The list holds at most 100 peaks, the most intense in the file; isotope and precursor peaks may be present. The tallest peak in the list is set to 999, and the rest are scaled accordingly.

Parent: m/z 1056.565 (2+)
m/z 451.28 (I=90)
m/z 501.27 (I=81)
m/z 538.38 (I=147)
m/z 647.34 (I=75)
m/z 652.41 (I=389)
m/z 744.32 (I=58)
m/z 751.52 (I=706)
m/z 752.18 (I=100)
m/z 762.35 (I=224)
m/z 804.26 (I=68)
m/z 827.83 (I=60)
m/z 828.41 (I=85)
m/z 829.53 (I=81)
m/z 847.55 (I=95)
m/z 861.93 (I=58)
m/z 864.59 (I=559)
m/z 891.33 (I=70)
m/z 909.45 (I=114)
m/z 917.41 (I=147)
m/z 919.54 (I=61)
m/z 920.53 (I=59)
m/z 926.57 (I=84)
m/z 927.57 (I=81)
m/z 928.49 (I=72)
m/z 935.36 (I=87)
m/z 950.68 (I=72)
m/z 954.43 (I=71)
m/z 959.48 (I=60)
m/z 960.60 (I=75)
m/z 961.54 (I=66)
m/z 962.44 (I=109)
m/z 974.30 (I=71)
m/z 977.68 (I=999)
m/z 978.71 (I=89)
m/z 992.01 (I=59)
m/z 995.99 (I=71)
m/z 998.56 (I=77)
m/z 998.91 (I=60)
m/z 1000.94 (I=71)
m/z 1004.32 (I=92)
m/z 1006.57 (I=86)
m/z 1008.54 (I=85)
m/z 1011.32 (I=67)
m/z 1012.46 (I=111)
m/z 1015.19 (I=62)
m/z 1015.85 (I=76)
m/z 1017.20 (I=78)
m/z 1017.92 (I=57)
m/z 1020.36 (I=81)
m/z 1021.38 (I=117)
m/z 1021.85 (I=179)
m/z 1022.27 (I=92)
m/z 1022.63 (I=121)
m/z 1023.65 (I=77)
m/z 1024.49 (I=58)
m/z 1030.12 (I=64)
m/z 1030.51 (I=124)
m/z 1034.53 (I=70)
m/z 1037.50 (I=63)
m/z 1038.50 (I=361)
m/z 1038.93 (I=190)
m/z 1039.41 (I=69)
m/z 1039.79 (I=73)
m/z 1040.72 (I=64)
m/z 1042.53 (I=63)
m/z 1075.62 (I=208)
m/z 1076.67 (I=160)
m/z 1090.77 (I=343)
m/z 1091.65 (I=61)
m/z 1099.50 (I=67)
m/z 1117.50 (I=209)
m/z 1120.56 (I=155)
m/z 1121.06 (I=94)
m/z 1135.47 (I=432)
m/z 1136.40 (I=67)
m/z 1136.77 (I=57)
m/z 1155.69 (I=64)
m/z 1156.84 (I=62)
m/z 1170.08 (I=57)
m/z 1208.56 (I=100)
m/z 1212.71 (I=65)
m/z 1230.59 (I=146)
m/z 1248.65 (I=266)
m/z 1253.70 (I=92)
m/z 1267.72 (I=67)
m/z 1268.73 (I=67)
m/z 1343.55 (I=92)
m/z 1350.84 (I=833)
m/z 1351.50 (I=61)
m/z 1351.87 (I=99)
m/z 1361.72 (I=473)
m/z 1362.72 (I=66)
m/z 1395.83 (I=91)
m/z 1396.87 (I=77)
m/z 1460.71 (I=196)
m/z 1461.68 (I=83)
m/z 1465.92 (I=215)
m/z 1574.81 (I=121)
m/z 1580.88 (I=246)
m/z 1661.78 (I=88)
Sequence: MEASLDDPYILIVNSK[TMTpro] [99%]
Modified residues: a TMTpro tag on K16; Chemical formula: C88[13C]7H155N19[15N]2O30S; Theoretical neutral mass: 2111.1145 Da; Bond coverage: 12 of 15; Taxon: Streptomyces formicae; Observed mass: 2111.115 Da
Assigned peaks: 451.28 y1, 538.38 y2, 647.34 b6, 652.41 y3, 744.32 b7-H2O, 751.52 y4, 762.35 b7, 847.55 y5-NH3 or y12²⁺, 864.59 y5, 926.57 y14²⁺, 960.60 y6-NH3, 977.68 y6, 978.71 y6+i, 1090.77 y7, 1091.65 y7+i, 1117.50 b10-H2O, 1135.47 b10, 1136.40 b10+i, 1230.59 b11-H2O, 1248.65 b11, 1253.70 y8, 1350.84 y9, 1361.72 b12, 1362.72 b12+i, 1460.71 b13, 1461.68 b13+i, 1465.92 y10, 1574.81 b14, 1580.88 y11, 1661.78 b15

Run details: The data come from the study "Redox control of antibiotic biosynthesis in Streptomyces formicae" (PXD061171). The analysed material came from Streptomyces formicae. Recorded for this sample: material: whole-cell biomass; medium: SFM agar; time: 5 days growth. Peptides were produced with trypsin as the protease. Fragmentation: CID; instrument: Orbitrap Eclipse. The fragment scans are low resolution (about ±0.5 m/z).